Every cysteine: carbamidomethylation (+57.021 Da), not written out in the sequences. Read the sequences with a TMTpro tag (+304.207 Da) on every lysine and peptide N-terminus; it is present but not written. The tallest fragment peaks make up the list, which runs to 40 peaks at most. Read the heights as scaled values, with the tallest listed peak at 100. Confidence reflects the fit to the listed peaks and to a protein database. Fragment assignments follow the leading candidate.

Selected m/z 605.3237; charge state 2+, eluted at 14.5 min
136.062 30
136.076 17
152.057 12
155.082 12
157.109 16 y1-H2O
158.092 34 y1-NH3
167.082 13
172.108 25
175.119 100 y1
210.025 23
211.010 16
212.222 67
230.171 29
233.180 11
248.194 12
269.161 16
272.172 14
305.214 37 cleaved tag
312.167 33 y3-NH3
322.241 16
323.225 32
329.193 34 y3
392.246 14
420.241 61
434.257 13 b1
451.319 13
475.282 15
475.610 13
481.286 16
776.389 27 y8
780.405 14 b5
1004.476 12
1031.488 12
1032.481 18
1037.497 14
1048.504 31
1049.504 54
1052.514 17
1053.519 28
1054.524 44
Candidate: ETSSATPGR (high)
Calculated mass: 1208.6322 Da
Precursor mass error: +0.6 ppm
Backbone bonds with an ion: 4 of 8
From protein: AF4/FMR2 family member 4 (Aff4, Q9ESC8)
Position in protein: 518-526
Organism: Mus musculus
Precursor neutral mass: 1208.633 Da

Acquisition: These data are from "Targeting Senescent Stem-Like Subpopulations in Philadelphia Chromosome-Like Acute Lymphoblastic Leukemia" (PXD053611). The sample was prepared from Mus musculus. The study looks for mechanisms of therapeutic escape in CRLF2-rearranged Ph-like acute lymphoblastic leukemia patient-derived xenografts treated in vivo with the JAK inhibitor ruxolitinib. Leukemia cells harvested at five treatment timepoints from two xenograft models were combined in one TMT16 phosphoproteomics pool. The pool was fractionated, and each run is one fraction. enzyme=trypsin. Which instrument and fragmentation? Q Exactive HF and HCD.